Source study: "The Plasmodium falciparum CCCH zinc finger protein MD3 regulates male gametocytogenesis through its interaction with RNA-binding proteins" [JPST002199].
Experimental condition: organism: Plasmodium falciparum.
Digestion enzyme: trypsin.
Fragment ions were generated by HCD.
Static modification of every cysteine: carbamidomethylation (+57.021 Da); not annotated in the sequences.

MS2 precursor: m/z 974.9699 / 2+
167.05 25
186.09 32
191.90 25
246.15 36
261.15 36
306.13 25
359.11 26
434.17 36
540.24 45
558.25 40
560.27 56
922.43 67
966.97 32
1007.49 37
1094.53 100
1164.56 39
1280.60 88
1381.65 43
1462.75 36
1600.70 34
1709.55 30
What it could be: {"EDNKANIEITNFNNANK": "good, 90%"}
Modifications: none | Formula: C81H129N25O31 | Theoretical neutral mass: 1947.9286 Da | Bond coverage: 7 of 16 | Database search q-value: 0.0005 | Neutral mass: 1947.925 Da
Fragment ions: 261.15 is y2 | 560.27 is y5 | 922.43 is y8 | 1164.56 is y10 | 1462.75 is y13 | 359.11 is b3 | 558.25 is b5 | 540.24 is b5-H2O | 1600.70 is b14-NH3 | 186.09 is AN internal